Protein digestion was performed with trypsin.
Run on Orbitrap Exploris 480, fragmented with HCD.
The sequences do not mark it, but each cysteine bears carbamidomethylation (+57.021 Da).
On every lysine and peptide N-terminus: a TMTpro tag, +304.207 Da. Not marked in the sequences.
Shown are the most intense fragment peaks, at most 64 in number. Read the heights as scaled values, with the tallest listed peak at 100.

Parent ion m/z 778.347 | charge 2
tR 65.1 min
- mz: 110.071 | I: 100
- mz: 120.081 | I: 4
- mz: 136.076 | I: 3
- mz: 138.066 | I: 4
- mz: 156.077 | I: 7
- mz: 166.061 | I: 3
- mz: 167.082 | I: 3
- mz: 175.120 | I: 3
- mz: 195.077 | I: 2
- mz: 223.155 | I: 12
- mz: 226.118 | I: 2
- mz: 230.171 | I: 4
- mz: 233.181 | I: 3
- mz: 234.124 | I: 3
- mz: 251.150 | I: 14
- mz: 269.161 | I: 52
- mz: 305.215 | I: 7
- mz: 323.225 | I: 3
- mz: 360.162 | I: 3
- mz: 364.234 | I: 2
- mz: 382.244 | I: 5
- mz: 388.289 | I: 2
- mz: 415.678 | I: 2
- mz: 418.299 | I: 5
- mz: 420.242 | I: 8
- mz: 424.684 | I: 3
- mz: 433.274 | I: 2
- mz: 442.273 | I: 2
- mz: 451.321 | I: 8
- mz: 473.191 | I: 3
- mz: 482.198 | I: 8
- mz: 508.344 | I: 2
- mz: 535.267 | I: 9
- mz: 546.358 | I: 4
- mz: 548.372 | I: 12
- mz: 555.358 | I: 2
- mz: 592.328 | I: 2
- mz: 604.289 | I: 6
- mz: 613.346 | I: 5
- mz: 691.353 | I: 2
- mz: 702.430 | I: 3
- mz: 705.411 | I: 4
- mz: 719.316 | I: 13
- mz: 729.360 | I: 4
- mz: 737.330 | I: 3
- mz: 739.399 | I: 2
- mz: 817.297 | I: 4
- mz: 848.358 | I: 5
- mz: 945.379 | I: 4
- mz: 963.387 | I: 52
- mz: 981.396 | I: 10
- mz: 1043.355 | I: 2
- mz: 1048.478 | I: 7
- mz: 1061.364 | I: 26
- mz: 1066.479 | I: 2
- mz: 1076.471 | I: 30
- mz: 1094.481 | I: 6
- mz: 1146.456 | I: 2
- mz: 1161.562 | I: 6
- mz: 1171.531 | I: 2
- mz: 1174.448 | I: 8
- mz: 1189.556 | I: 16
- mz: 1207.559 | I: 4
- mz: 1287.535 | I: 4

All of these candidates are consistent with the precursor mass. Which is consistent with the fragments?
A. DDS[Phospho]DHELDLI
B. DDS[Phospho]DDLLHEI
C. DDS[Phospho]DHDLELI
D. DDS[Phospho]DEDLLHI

The peptide is DDS[Phospho]DEDLLHI (D). Match counts for b and y ions: 4 for A, 4 for B, 4 for C and 9 for D.

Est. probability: 99%
Labelled peaks: 110.071: H immonium, 251.150: y2-H2O, 269.161: y2, 305.215: whole tag, 364.234: y3-H2O, 382.244: y3, 420.242: b1, 473.191: DEDL internal, 535.267: b2, 604.289: b3-H3PO4, 719.316: b4-H3PO4, 729.360: precursor-H3PO4^2, 739.399: y6, 817.297: b4, 848.358: b5-H3PO4, 963.387: b6-H3PO4, 1043.355: b6-H2O, 1061.364: b6, 1076.471: b7-H3PO4, 1146.456: a7, 1174.448: b7, 1189.556: b8-H3PO4, 1287.535: b8